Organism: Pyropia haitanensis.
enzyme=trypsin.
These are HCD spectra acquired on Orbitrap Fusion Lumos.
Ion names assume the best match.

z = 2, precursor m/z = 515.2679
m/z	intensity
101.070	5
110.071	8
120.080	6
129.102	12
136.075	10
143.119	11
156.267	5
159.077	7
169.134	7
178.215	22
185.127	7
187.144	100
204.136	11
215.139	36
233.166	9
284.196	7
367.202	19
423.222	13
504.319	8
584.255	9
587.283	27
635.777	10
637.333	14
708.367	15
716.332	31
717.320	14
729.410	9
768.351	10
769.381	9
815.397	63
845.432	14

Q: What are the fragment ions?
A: 204.136 [y2 +GK], 367.202 [y3 +Y], 587.283 [y5 +GY], 716.332 [y6 +E], 815.397 [y7 +V], 215.139 [b2 +TL], 129.102 [y1-H2O], 187.144 [a2], 136.075 [imm. Y]

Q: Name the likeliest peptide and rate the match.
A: TLVEGYYGK
Est. probability: 0.99

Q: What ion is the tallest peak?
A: Ion a2 is the peak at m/z 187.144: the first 2 residues (TL), charge 1+, minus CO.

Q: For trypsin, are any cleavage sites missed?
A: Missed cleavages: none.

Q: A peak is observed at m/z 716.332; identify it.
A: At m/z 716.332 the ion is y6, which denotes the last 6 residues (EGYYGK), charge 1+.

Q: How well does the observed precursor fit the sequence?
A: Theoretical m/z 515.2662; mass error +3.3 ppm.